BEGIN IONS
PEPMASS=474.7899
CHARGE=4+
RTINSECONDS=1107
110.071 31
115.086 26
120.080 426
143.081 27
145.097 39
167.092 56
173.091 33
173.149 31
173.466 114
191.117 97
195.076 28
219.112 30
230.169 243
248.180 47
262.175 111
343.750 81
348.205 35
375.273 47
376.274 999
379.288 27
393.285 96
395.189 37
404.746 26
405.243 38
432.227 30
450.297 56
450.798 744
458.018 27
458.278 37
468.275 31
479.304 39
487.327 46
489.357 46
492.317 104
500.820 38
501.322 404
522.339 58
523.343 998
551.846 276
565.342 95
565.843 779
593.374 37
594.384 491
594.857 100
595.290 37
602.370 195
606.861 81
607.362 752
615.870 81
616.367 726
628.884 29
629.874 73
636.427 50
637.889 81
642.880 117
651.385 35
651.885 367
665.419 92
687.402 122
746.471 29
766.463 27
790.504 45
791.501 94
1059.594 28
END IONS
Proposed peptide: [+229.1629]-VK[+229.1629]VDTETAAFK[+229.1629] - near certain, 99%
Modified residues: a TMT 6/10/11-plex tag on the N-terminus, a TMT 6/10/11-plex tag on K2 and a TMT 6/10/11-plex tag on K11; Formula: C78[13C]12H149N16[15N]3O24; Calculated monoisotopic mass: 1895.1336 Da; Precursor error: -1.7 ppm; Explained intensity: 78%; Bonds covered: 9 of 10; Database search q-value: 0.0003; Protein's organism: Chaetomium thermophilum; Measured neutral mass: 1895.130 Da; Residues whose order the peaks leave open: V1-K2
Annotated peaks: 115.086 = int AA-CO | 120.080 = imm F | 143.081 = int AA | 145.097 = int TA-CO | 173.091 = int TA | 191.117 = int AF-CO | 219.112 = int AF | 230.169 = intact tag | 262.175 = y(2)^2+ | 343.750 = b(2)^2+ | 376.274 = y(1) | 393.285 = b(3)^2+ | 450.798 = b(4)^2+ | 492.317 = b(5)-H2O^2+ | 501.322 = b(5)^2+ | 523.343 = y(2) | 565.843 = b(6)^2+ | 594.384 = y(3) | 607.362 = b(7)-H2O^2+ | 616.367 = b(7)^2+ | 642.880 = b(8)-H2O^2+ | 651.885 = b(8)^2+ | 665.419 = y(4) | 687.402 = b(9)^2+ | 766.463 = y(5)

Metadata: Taxonomy: Thermochaetoides thermophila. The study asks how the thermophilic fungus Chaetomium thermophilum adapts to high temperature. Mycelia grown for 3 days at the minimum, optimum and maximum growth temperatures (30, 50 and 55 °C) were compared by TMT-labelled quantitative proteomics and HILIC-enriched N-glycoproteomics. Experimental condition: strain: CGMCC 3.17990; material: mycelium; medium: CCM medium; time: 3 days growth; temperature: 30, 50 and 55 °C mixed in one TMT set; fraction: 8. The enzyme used for digestion was trypsin. Spectra from Q Exactive Plus, fragmentation method HCD.